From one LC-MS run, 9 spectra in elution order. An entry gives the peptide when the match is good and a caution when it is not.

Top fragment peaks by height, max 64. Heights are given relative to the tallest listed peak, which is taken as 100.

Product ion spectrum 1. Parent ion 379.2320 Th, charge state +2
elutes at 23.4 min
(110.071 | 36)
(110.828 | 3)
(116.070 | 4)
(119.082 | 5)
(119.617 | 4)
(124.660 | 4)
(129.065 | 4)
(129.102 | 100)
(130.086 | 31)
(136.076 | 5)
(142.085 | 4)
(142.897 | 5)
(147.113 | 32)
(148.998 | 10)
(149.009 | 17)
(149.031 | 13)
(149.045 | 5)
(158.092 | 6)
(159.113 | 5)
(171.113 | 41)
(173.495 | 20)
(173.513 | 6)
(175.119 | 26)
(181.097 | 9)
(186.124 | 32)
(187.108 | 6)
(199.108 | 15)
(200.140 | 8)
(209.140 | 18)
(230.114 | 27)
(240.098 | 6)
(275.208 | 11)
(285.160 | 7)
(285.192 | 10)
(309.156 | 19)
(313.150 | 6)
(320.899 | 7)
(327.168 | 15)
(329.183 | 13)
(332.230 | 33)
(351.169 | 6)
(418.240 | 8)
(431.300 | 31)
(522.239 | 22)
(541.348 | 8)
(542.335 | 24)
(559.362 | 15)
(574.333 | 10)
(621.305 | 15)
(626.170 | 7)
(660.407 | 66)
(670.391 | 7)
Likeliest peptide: PTQVGKK
Certainty: near certain, 99%
Also possible: n/a
Modified residues: none
Theoretical neutral mass: 756.4494 Da
Cleavages seen: 6 of 6
Protein's organism: Homo sapiens
Neutral mass: 756.449 Da
Specificity: one end was not made by the enzyme
Fragment assignments: y1-H2O 129.10; y1-NH3 130.09; y1 147.11; a2 171.11; b2-H2O 181.10; int GK 186.12; b2 199.11; int TQ 230.11; y2 275.21; int VGK 285.19; b3-H2O 309.16; b3 327.17; int TQV 329.18; y3 332.23; y4 431.30; y5-NH3 542.34; y5 559.36; y6 660.41

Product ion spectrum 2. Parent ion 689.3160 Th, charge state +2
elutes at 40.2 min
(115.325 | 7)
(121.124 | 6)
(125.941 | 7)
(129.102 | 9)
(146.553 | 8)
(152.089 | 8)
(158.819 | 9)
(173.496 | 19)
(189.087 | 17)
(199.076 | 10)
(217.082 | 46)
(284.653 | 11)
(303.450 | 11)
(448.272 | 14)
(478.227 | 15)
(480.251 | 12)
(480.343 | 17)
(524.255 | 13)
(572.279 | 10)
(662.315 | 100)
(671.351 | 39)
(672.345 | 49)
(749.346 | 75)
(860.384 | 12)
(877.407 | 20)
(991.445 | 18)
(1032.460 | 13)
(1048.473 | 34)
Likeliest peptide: SELGNQSPSTSS[Formyl]R
Certainty: long shot, 35%
Also possible: SELGNQSPSTS[Formyl]SR (long shot, 35%); SELGNQSPST[Formyl]SSR (long shot, 15%); SELGNQSPS[Formyl]TSSR (long shot, 5%)
Positional isomers that this scan does not fully resolve.
Protein's organism: Homo sapiens
Neutral mass: 1376.617 Da
Fragment assignments (top candidate): a2 189.09; b2-H2O 199.08; b2 217.08; y4 478.23; y11-H2O(2+) 572.28; y6 662.32; y7 749.35; y8-NH3 860.38; y8 877.41; y9 991.45; y10 1048.47

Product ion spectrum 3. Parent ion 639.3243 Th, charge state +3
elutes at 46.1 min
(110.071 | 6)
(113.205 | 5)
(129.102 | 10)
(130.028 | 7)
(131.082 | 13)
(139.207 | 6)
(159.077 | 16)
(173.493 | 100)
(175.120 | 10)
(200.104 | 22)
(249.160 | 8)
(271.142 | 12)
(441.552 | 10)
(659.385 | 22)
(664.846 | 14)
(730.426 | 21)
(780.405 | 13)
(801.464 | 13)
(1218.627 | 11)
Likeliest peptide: SAAQAAAQTNSNAAGK[Carboxymethyl]QLR
Certainty: long shot, 35%
Also possible: n/a
Neutral mass: 1914.951 Da
Fragment assignments: a2 131.08; b2 159.08; y1 175.12; int AAG 200.10; int AAQ 271.14; y5 659.39; y12-NH3(2+) 664.85; y6 730.43; y7 801.46

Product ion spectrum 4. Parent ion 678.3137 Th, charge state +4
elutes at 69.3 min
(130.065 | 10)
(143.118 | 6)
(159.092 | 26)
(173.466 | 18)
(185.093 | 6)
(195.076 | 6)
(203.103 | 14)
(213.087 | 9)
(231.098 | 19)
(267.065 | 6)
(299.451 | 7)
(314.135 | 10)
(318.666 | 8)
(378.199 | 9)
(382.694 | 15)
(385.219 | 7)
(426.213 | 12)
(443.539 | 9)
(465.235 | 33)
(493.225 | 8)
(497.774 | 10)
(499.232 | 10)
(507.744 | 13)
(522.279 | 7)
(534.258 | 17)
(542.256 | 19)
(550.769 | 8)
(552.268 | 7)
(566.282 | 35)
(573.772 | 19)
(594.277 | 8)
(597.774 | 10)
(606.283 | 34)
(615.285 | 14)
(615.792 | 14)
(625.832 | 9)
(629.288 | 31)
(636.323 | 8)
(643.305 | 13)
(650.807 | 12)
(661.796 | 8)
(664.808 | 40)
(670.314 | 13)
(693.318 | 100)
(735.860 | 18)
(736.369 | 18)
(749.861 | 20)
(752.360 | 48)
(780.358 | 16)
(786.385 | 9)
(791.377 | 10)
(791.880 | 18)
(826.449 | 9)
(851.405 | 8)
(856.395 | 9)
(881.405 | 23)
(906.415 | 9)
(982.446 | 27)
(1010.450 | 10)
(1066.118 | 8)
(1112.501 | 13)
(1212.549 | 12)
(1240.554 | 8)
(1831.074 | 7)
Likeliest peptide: RVEHNQSYS[Formyl]QAGITETEWTSGSSK
Certainty: very likely, 85%
Also possible: n/a
Modified residues: formylation on S9
Theoretical neutral mass: 2709.2267 Da
Cleavages seen: 17 of 23
Protein's organism: Homo sapiens
Neutral mass: 2709.226 Da
Fragment assignments: imm W 159.09; int TE-CO 203.10; int TE-H2O 213.09; int TE 231.10; b5(2+) 318.67; y4 378.20; b6(2+) 382.69; b3 385.22; b7(2+) 426.21; b11(3+) 443.54; y5 465.24; b8-NH3(2+) 499.23; b8(2+) 507.74; b4 522.28; y6 566.28; y11-H2O(2+) 597.77; b10(2+) 629.29; b5 636.32; b11(2+) 664.81; b12(2+) 693.32; b13(2+) 749.86; y7 752.36; y15(2+) 791.38; b14-NH3(2+) 791.88; b7 851.41; b15-NH3(2+) 856.40; y8 881.41; b16-H2O(2+) 906.42; y9 982.45; y11 1212.55; b10-NH3 1240.55

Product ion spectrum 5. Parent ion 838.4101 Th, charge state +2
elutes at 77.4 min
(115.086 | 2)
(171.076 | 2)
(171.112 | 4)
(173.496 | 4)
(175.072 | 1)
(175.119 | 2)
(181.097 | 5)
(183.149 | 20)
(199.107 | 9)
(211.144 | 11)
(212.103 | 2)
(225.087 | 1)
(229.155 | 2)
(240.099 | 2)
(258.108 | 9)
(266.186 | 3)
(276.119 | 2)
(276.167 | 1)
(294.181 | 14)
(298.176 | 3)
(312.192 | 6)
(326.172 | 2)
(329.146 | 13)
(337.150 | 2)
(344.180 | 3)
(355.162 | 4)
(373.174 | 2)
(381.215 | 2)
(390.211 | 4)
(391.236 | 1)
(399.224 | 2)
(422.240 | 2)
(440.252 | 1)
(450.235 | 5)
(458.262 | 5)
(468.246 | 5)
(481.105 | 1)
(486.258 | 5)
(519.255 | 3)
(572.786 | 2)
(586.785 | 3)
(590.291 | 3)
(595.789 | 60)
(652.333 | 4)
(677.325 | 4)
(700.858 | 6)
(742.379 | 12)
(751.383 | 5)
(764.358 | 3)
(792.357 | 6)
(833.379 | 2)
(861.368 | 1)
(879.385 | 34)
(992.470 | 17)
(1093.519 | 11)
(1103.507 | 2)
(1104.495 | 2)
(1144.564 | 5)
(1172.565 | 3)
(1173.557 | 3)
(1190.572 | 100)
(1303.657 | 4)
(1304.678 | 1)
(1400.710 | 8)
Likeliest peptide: SSTPLPTISS[Formyl]SAENTR
Certainty: toss-up, 45%
Also possible: SSTPLPTIS[Formyl]SSAENTR (toss-up, 40%)
Positional isomers that this scan does not fully resolve.
Protein's organism: Homo sapiens
Neutral mass: 1674.806 Da
Fragment assignments (top candidate): int TP-CO 171.11; b2 175.07; y1 175.12; int TP-H2O 181.10; int PL-CO 183.15; int TP 199.11; int PL 211.14; b3-H2O 258.11; b3 276.12; y2 276.17; int TPL-H2O 294.18; int TPL 312.19; b4-H2O 355.16; b4 373.17; y3 390.21; int STPL 399.22; a5 458.26; b5-H2O 468.25; b5 486.26; y4 519.26; y11-H2O(2+) 586.79; y5 590.29; y11(2+) 595.79; y12(2+) 652.33; y6 677.33; y13(2+) 700.86; y14-H2O(2+) 742.38; y14(2+) 751.38; y7 792.36; y8-H2O 861.37; y8 879.39; y9 992.47; y10 1093.52; y11-H2O 1172.57; y11 1190.57; y12 1303.66; y13 1400.71

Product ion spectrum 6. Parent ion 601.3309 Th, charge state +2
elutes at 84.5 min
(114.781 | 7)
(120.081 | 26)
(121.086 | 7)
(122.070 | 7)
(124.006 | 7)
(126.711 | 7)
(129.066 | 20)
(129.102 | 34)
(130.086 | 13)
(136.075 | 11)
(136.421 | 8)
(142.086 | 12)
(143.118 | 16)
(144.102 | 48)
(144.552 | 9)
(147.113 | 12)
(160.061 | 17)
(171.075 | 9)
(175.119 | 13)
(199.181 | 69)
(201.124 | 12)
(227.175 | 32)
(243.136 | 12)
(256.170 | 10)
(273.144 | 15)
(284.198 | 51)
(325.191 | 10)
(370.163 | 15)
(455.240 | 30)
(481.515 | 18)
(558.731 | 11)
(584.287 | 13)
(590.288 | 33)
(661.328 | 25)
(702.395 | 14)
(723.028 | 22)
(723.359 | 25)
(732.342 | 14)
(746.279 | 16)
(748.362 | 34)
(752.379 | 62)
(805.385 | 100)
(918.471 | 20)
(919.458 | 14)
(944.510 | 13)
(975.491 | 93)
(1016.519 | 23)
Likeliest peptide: LLGLGSAS[Formyl]GSVGR
Certainty: toss-up, 45%
Also possible: LLGLGSASGS[Formyl]VGR (toss-up, 45%)
Positional isomers that this scan does not fully resolve.
Protein's organism: Homo sapiens
Neutral mass: 1200.647 Da
Fragment assignments (top candidate): y1 175.12; a2 199.18; b2 227.18; b3 284.20; y6 590.29; y7 661.33; y8 748.36; y9 805.39; y10 918.47; y11 975.49

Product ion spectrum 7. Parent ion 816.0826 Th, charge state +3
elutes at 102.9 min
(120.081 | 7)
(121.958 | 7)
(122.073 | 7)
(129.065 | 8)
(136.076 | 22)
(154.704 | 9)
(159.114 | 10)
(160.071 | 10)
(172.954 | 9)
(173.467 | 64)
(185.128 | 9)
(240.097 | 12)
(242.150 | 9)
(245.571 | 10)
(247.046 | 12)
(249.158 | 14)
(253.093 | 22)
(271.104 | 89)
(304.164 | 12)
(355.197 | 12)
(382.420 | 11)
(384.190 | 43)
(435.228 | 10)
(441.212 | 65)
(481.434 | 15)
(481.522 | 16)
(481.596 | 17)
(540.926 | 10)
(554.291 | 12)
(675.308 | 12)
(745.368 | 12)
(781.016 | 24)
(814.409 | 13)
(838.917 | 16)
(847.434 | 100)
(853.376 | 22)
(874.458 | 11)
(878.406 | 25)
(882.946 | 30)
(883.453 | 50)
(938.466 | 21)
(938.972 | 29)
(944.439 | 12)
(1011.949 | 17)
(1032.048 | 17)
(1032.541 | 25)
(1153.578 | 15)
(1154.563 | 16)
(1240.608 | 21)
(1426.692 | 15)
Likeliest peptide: [Formyl]-GGQIGLQAPGLSVSGPQGHLESGSGK
Certainty: toss-up, 40%
Also possible: n/a
Neutral mass: 2445.226 Da
Fragment assignments: int QI 242.15; b3-H2O 253.09; b3 271.10; int PGLS 355.20; b4 384.19; y5 435.23; b5 441.21; b6 554.29; y8 814.41; y18-NH3(2+) 838.92; y18(2+) 847.43; y19(2+) 882.95; y19(2+) 13C 883.45; y20-NH3(2+) 938.47; y20-NH3(2+) 13C 938.97; y22(2+) 1032.05; y22(2+) 13C 1032.54; y12 1153.58; y13 1240.61; y15 1426.69

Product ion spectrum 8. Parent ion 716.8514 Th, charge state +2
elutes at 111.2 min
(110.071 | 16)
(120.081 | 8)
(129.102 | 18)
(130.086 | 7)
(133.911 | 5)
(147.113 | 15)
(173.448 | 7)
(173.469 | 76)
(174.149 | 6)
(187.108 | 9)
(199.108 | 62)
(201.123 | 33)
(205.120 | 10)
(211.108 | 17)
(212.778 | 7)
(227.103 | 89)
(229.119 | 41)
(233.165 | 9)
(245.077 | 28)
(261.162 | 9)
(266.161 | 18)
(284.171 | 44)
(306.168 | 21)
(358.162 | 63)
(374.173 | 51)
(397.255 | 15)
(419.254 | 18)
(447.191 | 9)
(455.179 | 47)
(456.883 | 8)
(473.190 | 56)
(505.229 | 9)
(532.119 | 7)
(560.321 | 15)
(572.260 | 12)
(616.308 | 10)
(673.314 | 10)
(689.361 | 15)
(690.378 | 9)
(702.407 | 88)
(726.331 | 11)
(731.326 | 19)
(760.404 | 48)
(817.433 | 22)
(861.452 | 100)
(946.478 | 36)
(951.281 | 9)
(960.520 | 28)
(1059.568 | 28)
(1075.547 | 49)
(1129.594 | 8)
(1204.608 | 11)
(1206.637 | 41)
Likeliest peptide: [Formyl]-SLEDVTAEYIHK
Certainty: likely, 80%
Also possible: S[Formyl]LEDVTAEYIHK (long shot, 5%)
Positional isomers that this scan does not fully resolve.
Protein's organism: Homo sapiens
Neutral mass: 1431.688 Da
Fragment assignments (top candidate): imm H 110.07; y1-H2O 129.10; y1-NH3 130.09; y1 147.11; a2 201.12; b2-H2O 211.11; b2 229.12; int ED 245.08; y2-H2O 266.16; y2 284.17; b3 358.16; y3 397.26; b4-H2O 455.18; b4 473.19; y4 560.32; b5 572.26; b6 673.31; y5 689.36; b7-H2O 726.33; y6 760.40; y7 861.45; y8 960.52; y9 1075.55

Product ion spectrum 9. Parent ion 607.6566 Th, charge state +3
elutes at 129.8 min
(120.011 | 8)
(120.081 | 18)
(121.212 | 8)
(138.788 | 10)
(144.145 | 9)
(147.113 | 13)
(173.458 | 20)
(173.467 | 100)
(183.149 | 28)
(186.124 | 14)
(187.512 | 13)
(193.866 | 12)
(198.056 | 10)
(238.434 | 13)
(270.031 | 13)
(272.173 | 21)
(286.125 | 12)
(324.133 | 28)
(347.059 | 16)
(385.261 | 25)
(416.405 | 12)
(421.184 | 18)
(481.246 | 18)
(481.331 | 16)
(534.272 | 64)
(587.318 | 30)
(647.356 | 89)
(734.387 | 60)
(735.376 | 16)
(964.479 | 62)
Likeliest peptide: [Formyl]-HASPILPITEFSDIPR
Certainty: likely, 80%
Also possible: HAS[Formyl]PILPITEFSDIPR (long shot, 5%)
Positional isomers that this scan does not fully resolve.
Protein's organism: Homo sapiens
Neutral mass: 1819.948 Da
Fragment assignments (top candidate): imm F 120.08; y2 272.17; b3 324.13; y3 385.26; b4 421.18; b5 534.27; y5 587.32; b6 647.36; y6 734.39; y8 964.48

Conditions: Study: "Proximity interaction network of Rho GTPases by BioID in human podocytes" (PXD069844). The sample was obtained from Homo sapiens. Doxycycline-induced BirA-Rho GTPase, 50 uM biotin 16 h, RIPA lysis, streptavidin pulldown, gel stacking band, trypsin digestion, nanoLC 3 h gradient, Orbitrap Fusion HCD, Mascot search. Sample conditions: material: immortalized podocytes, streptavidin pulldown; treatment: BioID bait Rac1; genotype: nucleotide-free mutant. The digest was prepared with trypsin. Analysis was carried out on Orbitrap Fusion.